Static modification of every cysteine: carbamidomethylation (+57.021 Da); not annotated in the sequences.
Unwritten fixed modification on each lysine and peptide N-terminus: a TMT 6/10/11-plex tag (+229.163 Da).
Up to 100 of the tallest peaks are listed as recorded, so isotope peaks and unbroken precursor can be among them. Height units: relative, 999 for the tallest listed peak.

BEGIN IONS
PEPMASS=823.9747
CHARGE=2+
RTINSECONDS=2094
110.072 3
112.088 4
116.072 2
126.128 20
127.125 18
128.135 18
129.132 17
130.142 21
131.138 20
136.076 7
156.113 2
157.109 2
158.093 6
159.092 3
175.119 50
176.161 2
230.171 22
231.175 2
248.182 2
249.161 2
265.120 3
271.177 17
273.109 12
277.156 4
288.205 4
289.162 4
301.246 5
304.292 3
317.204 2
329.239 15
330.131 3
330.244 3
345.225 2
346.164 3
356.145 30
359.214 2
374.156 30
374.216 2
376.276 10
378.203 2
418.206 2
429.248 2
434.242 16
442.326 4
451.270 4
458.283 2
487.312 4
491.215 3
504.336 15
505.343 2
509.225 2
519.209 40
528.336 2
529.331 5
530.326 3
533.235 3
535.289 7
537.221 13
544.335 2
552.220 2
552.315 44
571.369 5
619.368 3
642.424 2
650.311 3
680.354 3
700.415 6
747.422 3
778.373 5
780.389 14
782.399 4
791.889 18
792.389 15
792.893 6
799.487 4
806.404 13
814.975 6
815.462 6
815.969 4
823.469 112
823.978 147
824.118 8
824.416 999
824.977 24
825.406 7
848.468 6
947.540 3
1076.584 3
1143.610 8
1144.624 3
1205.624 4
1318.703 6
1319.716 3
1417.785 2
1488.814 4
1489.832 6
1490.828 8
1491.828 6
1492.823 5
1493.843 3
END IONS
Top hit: VIEEVTQDQK, probability 99%
Molecular formula: C66[13C]8H125N15[15N]2O24 | Mass error: +3.4 ppm | Matched intensity: 20%
Fragment ions:
376.276: y1
504.336: y2
619.368: y3
747.422: y4
848.468: y5
947.540: y6
1076.584: y7
1205.624: y8
1318.703: y9
329.239: b1
442.326: b2
571.369: b3
700.415: b4
799.487: b5
1143.610: b8
487.312: y2-NH3
301.246: a1
814.975: parent-H2O++
815.462: parent-NH3++
823.978: parent++
230.171: whole tag
126.128: tag reporter
127.125: tag reporter
128.135: tag reporter
129.132: tag reporter
130.142: tag reporter
131.138: tag reporter
231.175: whole tag isotope
330.244: b1 isotope
505.343: y2 isotope
815.969: parent-NH3++ isotope
1319.716: y9 isotope

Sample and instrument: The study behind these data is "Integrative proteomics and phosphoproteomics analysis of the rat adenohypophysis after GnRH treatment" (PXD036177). The specimen is from Rattus norvegicus. Experimental condition: material: adenohypophysis; multiplexed conditions: negative control and GnRH (gonadorelin) treated. The protease here was trypsin. Instrument: Q Exactive HF; fragmentation: HCD.